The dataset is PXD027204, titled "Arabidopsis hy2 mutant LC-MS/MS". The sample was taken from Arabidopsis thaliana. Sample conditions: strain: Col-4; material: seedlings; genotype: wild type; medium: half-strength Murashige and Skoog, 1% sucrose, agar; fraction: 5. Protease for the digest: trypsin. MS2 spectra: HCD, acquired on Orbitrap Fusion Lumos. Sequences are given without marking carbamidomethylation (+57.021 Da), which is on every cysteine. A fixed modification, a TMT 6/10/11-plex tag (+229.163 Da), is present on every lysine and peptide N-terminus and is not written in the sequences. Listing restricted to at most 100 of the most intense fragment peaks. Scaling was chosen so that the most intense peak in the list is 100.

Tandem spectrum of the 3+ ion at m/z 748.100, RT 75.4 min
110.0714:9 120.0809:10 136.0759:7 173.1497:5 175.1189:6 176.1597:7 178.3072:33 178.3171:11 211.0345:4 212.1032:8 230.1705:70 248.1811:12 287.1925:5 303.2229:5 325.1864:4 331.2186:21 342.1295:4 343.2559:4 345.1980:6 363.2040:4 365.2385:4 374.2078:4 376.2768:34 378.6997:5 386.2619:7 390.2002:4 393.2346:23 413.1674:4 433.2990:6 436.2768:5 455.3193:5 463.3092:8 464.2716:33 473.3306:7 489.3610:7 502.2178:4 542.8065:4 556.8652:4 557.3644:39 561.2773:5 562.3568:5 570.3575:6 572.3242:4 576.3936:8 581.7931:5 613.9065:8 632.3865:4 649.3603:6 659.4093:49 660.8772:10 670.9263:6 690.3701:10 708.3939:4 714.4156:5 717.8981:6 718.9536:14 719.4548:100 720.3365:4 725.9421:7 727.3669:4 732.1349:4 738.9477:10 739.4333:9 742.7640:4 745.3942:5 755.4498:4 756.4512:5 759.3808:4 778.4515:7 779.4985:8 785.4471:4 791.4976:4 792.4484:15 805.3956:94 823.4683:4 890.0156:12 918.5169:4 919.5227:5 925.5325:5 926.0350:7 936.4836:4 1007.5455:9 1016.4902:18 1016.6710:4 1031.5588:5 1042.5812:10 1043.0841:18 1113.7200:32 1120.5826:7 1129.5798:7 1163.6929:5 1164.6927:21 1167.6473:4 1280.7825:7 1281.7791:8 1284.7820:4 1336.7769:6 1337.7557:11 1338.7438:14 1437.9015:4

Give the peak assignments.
[(376.28, "y1"), (562.36, "y2"), (659.41, "y3"), (1016.67, "y4"), (1113.72, "y5"), (557.36, "y5++"), (613.91, "y6++"), (670.93, "y7++"), (1437.90, "y8"), (719.45, "y8++"), (890.02, "y11++"), (925.53, "y12++"), (393.23, "b1"), (464.27, "b2"), (690.37, "b4"), (805.40, "b5"), (1016.49, "b7"), (1129.58, "b8"), (792.45, "b10++"), (365.24, "a1"), (436.28, "a2"), (212.10, "int(PN)"), (325.19, "int(PNL)"), (342.13, "int(PED)"), (413.17, "int(APED)"), (455.32, "int(PK)"), (779.50, "int(PNLPK)"), (136.08, "imm. Y"), (230.17, "intact tag"), (926.04, "y12++ iso1")]

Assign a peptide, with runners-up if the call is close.
#1 YAPEDPNLPKPWK (confidence 99%)

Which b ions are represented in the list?
b1, b2, b4, b5, b7, b8 and b10.

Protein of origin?
DEAD-box ATP-dependent RNA helicase 46 (RH46, Q9LYJ9), residues 10 to 22; it is shared, with other genes numbering 4.

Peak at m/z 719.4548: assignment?
You are looking at y8++ at m/z 719.4548, which corresponds to the last 8 residues (PNLPKPWK), charge 2+.

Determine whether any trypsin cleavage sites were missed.
None were missed.